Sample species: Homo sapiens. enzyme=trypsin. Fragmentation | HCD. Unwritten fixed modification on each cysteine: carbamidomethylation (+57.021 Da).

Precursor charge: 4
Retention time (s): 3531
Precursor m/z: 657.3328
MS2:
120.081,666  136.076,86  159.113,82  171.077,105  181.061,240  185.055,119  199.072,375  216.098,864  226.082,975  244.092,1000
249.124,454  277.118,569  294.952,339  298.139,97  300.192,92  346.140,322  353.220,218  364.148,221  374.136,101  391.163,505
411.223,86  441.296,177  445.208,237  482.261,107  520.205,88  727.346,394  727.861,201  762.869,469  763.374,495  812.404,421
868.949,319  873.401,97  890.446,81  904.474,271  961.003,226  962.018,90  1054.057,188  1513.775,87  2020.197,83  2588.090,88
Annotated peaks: {"727.35": "y(11)++", "762.87": "y(12)++", "812.40": "y(13)++", "868.95": "y(14)++", "904.47": "y(15)++", "961.00": "y(16)++", "1054.06": "y(18)++", "244.09": "b(2)", "391.16": "b(3)", "520.21": "b(4)", "226.08": "b(2)-H2O", "374.14": "b(3)-NH3", "873.40": "b(8)-NH3", "216.10": "a(2)", "249.12": "int. EF-CO", "277.12": "int. EF", "300.19": "int. SVL", "346.14": "int. FES-H2O", "364.15": "int. FES", "120.08": "immonium F", "136.08": "immonium Y", "763.37": "y(12)++ isotope"}
Best candidate: NEFESVLALVAYYQMEHRASLR
Match confidence: 90%
Error: +0.4 ppm; Cleavages seen: 9 of 21; Protein: NCK-interacting protein with SH3 domain (NCKIPSD, Q9NZQ3); Location: 436-457; Residues the ladder does not order: N1-E2, S5-V6, Y12-R22